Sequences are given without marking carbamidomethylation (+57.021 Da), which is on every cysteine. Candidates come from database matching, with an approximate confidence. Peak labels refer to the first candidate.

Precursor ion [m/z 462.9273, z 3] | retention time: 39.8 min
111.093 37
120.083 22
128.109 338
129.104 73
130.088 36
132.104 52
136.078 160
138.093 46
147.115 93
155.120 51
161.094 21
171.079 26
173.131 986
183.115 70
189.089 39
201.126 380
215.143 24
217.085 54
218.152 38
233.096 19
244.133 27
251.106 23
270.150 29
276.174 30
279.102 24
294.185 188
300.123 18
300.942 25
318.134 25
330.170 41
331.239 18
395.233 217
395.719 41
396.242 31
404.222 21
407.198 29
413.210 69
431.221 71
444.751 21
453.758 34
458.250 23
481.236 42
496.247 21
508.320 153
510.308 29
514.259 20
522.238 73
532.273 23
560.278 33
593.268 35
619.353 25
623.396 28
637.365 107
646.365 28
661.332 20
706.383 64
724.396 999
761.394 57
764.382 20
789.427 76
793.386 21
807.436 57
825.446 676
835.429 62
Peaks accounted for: y_1 +K (147.12) | y_4 +PMM[Oxidation] (522.24) | y_6 +LE (764.38) | b_5 (510.31) | b_6 +I (623.40) | y_1-H2O (129.10) | y_1-NH3 (130.09) | y_4-CH4SO (458.25) | b_2-NH3 (183.12)
ID: KANPVILEPMM[Oxidation]K
Confidence: less likely
Runners-up: KANPVILEPM[Oxidation]MK [less likely]
Same sequence; the site is what is uncertain.
Neutral mass: 1385.760 Da
Another precursor seems to contribute: VTSELTFK/2 at m/z 462.76, with b_2 (201.13) | y_2 (294.19) | y_3 (395.23) | y_4 (508.32) | y_5 (637.37) | y_6 (724.40) | y_7 (825.45)

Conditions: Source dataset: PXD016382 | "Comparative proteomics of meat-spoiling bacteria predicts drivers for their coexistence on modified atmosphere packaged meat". Recorded for this sample: material: bacterial cells; medium: meat simulation medium; time: exponential growth phase. Protein cleavage by trypsin. Acquisition: HCD on Q Exactive HF-X.